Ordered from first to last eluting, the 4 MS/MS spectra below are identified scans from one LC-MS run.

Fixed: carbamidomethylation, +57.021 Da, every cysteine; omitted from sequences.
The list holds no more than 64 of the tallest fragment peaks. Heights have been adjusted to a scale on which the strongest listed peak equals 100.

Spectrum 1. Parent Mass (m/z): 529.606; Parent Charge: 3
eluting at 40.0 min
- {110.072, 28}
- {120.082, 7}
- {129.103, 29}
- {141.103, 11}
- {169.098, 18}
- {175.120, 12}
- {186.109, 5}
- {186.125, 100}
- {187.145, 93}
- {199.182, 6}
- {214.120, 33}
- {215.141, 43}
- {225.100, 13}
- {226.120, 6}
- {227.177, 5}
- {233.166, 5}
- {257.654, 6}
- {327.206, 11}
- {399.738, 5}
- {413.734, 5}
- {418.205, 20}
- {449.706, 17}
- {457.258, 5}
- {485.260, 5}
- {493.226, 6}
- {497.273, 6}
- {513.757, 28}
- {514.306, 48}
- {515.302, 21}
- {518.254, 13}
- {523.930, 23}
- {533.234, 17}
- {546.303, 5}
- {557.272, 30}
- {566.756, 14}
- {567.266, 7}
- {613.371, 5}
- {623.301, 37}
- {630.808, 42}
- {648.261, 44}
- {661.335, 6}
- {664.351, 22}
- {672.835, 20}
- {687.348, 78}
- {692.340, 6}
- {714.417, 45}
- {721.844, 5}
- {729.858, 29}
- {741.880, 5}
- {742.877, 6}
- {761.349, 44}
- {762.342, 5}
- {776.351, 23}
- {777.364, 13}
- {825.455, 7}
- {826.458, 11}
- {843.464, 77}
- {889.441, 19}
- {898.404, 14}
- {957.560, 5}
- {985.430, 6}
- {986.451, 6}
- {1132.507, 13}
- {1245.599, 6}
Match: KNVLFSHLDDNER
ID confidence: 99%
Lower-ranked matches: none found
Formula: C68H107N21O23
Bonds covered: 11 of 12
Ions assigned:
648.261	y5
761.349	y6
623.301	y10^2
729.858	y12^2
110.072	H immonium
523.930	precursor-17^3
418.205	y3
672.835	y11^2
533.234	y4
449.706	y7^2
898.404	y7
566.756	y9^2
1132.507	y9
175.120	y1
327.206	int. NVL
826.458	b7
120.082	F immonium
493.226	y8^2
226.120	b2-17
1245.599	y10
985.430	y8
413.734	b7^2

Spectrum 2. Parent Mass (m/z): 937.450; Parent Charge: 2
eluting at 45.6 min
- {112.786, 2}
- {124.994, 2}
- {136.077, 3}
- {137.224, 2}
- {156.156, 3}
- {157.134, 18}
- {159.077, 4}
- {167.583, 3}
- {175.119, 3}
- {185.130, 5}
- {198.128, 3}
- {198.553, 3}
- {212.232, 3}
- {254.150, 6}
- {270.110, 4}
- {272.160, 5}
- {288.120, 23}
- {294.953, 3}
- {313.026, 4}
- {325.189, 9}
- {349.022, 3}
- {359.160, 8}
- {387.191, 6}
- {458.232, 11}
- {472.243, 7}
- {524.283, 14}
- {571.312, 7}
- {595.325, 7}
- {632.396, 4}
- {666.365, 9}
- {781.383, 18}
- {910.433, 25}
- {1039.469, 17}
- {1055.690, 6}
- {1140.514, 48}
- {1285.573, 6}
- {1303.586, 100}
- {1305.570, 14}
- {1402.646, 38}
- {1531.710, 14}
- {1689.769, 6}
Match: AISAEVYTEEDAASYVR
ID confidence: 99%
Lower-ranked matches: none found
Formula: C81H124N20O31
Bonds covered: 13 of 16
Ions assigned:
1303.586	y11
1140.514	y10
1402.646	y12
910.433	y8
288.120	int. SAE
157.134	a2
781.383	y7
1039.469	y9
524.283	y4
1531.710	y13
325.189	b4-18
666.365	y6
472.243	b5
595.325	y5
571.312	b6
1689.769	y15
1285.573	y11-18
254.150	b3-18
387.191	int. SAEV
272.160	b3
185.130	b2
159.077	int. SA
270.110	int. SAE-18
175.119	y1
136.077	Y immonium

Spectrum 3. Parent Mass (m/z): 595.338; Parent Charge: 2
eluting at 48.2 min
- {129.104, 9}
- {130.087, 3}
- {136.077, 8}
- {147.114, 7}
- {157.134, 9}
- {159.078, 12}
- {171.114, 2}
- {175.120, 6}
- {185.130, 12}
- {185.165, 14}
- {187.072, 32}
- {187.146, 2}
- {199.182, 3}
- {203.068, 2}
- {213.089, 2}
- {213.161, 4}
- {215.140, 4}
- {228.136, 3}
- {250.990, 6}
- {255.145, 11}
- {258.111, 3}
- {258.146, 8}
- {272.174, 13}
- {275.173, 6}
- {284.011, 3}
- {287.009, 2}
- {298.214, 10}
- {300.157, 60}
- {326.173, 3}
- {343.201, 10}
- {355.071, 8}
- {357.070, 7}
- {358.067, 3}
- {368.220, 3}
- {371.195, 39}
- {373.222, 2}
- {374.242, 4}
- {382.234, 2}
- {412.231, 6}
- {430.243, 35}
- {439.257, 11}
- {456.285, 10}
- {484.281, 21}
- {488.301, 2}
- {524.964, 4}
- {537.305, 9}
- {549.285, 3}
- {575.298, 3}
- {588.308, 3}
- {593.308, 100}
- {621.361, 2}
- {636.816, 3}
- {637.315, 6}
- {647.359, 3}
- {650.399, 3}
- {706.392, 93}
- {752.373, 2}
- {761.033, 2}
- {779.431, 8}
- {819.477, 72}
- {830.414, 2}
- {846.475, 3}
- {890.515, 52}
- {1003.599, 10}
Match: GELALIYGTPR
ID confidence: 99%
Lower-ranked matches: none found
Formula: C54H88N14O16
Bonds covered: 9 of 10
Ions assigned:
593.308	y5
706.392	y6
819.477	y7
300.157	b3
890.515	y8
371.195	b4
430.243	y4
187.072	b2
484.281	b5
272.174	y2
159.078	a2
185.130	int. LA
255.145	y2-17
1003.599	y9
298.214	int. LAL
456.285	a5
343.201	a4
157.134	int. LA-28
136.077	Y immonium
175.120	y1
412.231	y4-18
575.298	y5-18
373.222	y3

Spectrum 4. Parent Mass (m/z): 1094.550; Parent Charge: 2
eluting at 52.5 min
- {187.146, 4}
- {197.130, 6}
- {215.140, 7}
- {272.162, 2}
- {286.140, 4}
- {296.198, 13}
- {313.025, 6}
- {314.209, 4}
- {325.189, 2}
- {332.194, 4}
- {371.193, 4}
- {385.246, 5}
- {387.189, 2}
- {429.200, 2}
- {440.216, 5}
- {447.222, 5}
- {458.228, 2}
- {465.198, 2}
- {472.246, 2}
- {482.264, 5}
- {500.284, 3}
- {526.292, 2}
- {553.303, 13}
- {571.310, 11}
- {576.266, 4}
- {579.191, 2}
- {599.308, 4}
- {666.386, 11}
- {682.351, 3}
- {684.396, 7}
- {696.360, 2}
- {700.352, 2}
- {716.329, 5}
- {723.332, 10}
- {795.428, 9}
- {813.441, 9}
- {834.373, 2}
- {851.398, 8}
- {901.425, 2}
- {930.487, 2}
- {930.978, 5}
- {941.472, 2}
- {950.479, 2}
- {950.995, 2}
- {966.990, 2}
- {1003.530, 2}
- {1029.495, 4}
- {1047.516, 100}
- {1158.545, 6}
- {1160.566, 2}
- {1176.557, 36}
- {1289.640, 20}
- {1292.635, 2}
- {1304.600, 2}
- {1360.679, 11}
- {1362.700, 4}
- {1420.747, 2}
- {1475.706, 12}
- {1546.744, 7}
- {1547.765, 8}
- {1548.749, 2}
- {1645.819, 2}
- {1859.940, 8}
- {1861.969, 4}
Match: (carb)-ERLTVADALEPVQFEDGQK
ID confidence: 90%
Lower-ranked matches: none found
Formula: C94H150N26O34
Bonds covered: 13 of 18
Ions assigned:
1047.516	y9
1176.557	y10
1289.640	y11
296.198	int. LTV-18
1475.706	y13
1360.679	y12
723.332	y6
851.398	y7
1859.940	y17
215.140	int. LT
1546.744	y14
1158.545	y10-18
197.130	int. PV
385.246	int. LTVA
716.329	int. PVQFED
447.222	y4
332.194	y3
371.193	int. ADAL
314.209	int. LTV
286.140	int. VAD
187.146	int. LT-28
576.266	y5
1029.495	y9-18
325.189	int. PVQ
1645.819	y15
834.373	y7-17
387.189	int. TVAD
272.162	int. TVA
429.200	int. DALE

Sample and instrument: Organism: Homo sapiens. Ions fragmented via HCD.